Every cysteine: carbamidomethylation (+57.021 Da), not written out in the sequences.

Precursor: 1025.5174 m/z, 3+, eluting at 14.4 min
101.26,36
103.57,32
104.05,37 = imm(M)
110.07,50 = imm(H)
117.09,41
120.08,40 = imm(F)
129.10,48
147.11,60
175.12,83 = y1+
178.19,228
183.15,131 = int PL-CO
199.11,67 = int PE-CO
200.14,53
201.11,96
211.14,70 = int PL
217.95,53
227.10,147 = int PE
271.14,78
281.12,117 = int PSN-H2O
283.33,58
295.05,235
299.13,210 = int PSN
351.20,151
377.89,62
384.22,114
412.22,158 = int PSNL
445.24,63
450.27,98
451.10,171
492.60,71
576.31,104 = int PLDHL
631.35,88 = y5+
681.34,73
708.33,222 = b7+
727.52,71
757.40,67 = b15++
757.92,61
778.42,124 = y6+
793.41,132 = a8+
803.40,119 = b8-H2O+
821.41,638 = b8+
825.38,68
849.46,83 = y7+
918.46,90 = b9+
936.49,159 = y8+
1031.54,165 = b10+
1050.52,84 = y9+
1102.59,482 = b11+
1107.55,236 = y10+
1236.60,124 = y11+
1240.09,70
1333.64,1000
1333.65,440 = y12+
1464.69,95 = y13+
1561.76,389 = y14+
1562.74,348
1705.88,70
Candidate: TGSPLDHLPIAPSNLPMPEGNSAFTQQVR
ID confidence: 99%
Formula: C134H212N38O43S
Calculated mass: 3073.5291 Da
Share of listed intensity explained: 59%
Bonds covered: 16 of 28

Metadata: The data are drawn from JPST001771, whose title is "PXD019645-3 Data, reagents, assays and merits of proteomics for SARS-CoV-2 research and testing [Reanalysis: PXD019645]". Conditions of this sample: material: cells. The digesting enzyme was trypsin. The measurements were made on Orbitrap Fusion Lumos.